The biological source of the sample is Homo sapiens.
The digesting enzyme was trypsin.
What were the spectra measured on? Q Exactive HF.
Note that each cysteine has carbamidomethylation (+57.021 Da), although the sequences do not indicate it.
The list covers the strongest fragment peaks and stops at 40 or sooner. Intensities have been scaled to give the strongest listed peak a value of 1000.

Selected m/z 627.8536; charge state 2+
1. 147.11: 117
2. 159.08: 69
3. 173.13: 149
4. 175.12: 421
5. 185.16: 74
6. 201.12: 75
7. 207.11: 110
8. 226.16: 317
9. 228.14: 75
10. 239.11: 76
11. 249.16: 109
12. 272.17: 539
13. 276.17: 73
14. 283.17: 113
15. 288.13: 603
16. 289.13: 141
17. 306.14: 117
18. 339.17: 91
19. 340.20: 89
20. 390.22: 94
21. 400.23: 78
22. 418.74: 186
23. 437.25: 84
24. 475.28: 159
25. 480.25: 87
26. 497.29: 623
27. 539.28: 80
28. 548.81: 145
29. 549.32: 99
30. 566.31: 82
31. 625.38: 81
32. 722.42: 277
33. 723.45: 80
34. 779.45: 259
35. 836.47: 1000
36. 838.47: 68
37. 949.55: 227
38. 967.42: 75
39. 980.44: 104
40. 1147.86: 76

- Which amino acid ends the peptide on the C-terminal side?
  That is arginine (R).

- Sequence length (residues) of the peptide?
  Its length is 12 residues.

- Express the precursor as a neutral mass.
  By the relation M = (m/z − 1.00728) × 2, M is 1253.693 Da.

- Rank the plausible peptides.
  GTFLGGPKPPQR
Reliability: confident, 99%

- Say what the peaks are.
  175.12 y1 | 400.23 y3 | 497.29 y4 | 625.38 y5 | 722.42 y6 | 779.45 y7 | 390.22 y7²⁺ | 836.47 y8 | 418.74 y8²⁺ | 949.55 y9 | 475.28 y9²⁺ | 548.81 y10²⁺ | 159.08 b2 | 306.14 b3 | 480.25 y4-NH3 | 288.13 b3-H2O | 226.16 int. PK | 283.17 int. GPK

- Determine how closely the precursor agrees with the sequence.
  The error is +3.7 ppm relative to the theoretical m/z of 627.8513.